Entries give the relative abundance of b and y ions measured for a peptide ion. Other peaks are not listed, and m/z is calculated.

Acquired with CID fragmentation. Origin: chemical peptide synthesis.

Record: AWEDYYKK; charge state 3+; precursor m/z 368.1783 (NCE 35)
258.124; 28 "b2" / 301.171; 17 "y4++" / 358.684; 6 "y5++" / 423.206; 100 "y6++" / 438.271; 2 "y3" / 502.193; 3 "b4" / 516.245; 75 "y7++" / 601.334; 1 "y4"
716.361; 1 "y5"

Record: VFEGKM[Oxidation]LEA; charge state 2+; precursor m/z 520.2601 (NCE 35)
219.098; 18 "y2" / 247.144; 20 "b2" / 376.187; 7 "b3" / 397.192; 6 "y7++" / 411.215; 3 "b7++" / 433.208; 1 "b4" / 470.726; 8 "y8++" / 475.736; 100 "b8++"
479.217; 1 "y4" / 561.303; 1 "b5" / 664.333; 15 "y6" / 708.339; 2 "b6" / 793.376; 40 "y7" / 821.423; 13 "b7" / 940.444; 1 "y8" / 950.465; 3 "b8"

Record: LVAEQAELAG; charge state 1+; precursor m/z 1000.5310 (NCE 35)
541.298; 2 "b5" / 612.335; 3 "b6" / 741.378; 13 "b7" / 788.378; 1 "y8" / 854.462; 48 "b8" / 925.499; 100 "b9"

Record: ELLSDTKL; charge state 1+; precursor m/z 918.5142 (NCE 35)
260.197; 7 "y2" / 356.218; 10 "b3" / 361.245; 95 "y3" / 443.250; 12 "b4" / 476.271; 26 "y4" / 558.277; 38 "b5" / 563.304; 74 "y5" / 659.325; 100 "b6"
676.388; 67 "y6" / 787.420; 88 "b7" / 789.472; 38 "y7"

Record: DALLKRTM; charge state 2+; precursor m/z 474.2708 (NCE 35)
187.071; 18 "b2" / 251.106; 3 "y2" / 268.155; 1 "y4++" / 300.155; 36 "b3" / 324.697; 16 "y5++" / 349.221; 2 "b6++" / 381.239; 64 "y6++" / 399.745; 12 "b7++"
407.207; 27 "y3" / 413.239; 6 "b4" / 416.757; 100 "y7++" / 535.302; 81 "y4" / 648.386; 69 "y5" / 697.436; 4 "b6" / 761.470; 9 "y6"

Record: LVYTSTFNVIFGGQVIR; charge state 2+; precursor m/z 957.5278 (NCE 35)
288.203; 4 "y2" / 376.223; 1 "b3" / 387.271; 11 "y3" / 445.266; 1 "y8++" / 477.271; 5 "b4" / 494.801; 2 "y9++" / 515.330; 9 "y4" / 551.822; 2 "y10++"
564.303; 2 "b5" / 572.352; 29 "y5" / 625.356; 2 "y11++" / 629.373; 86 "y6" / 665.350; 5 "b6" / 719.396; 2 "y13++" / 769.920; 6 "y14++" / 776.441; 100 "y7"
812.419; 5 "b7" / 851.452; 34 "y15++" / 889.525; 72 "y8" / 900.986; 7 "y16++" / 926.462; 12 "b8" / 988.594; 14 "y9" / 1025.530; 29 "b9" / 1102.637; 34 "y10"
1138.614; 36 "b10" / 1249.705; 23 "y11" / 1285.683; 21 "b11" / 1342.704; 10 "b12" / 1350.753; 14 "y12" / 1399.726; 5 "b13" / 1437.785; 10 "y13" / 1527.784; 9 "b14"
1538.833; 6 "y14" / 1626.853; 8 "b15" / 1701.896; 3 "y15" / 1739.937; 14 "b16"